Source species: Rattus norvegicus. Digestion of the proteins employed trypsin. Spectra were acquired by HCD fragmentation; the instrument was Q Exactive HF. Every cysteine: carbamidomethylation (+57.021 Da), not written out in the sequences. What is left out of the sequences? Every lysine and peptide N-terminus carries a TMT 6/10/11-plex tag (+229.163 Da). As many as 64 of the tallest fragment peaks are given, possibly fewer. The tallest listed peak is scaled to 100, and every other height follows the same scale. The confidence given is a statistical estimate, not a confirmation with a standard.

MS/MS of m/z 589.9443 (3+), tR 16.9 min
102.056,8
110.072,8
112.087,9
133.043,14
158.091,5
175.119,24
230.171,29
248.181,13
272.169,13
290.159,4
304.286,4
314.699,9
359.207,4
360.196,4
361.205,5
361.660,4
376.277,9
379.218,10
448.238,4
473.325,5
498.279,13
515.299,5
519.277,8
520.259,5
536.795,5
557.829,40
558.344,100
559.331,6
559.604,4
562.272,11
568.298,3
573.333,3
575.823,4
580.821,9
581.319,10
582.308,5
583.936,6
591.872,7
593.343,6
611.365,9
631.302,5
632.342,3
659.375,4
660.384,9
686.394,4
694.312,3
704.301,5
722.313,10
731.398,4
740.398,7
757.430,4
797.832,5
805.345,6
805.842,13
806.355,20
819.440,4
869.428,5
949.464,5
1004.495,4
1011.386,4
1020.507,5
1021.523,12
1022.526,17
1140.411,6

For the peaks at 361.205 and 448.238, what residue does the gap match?
The gap amounts to 87.033; the matching residue is serine (S) at residue mass 87.032.

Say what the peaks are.
immonium E = 102.056; immonium R-NH3 = 112.087; immonium C(cam) = 133.043; y_1-NH3 = 158.091; y_1 = 175.119; whole tag = 230.171; y_2 = 272.169; y_5++ = 314.699; b_1 = 361.205; y_6++ = 379.218; b_2 = 448.238; y_4-NH3 = 498.279; y_4 = 515.299; b_3 = 562.272; precursor-H2O+++ = 583.936; y_5-NH3 = 611.365; a_4 = 694.312; y_11++ = 704.301; b_4 = 722.313; y_6-NH3 = 740.398; y_6 = 757.430; y_7-NH3 = 869.428; b_6 = 1011.386; b_7 = 1140.411

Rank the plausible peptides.
MSNCCEEISRPR
Certainty: 99%

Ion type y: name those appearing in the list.
y1, y2, y4, y5, y6 and y11.

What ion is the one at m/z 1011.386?
The peak at m/z 1011.386 belongs to b_6, i.e. the first 6 residues (MSNCCE), charge 1+.

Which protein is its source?
Palmitoyltransferase (Zdhhc21, A6J842), residues 215 to 226.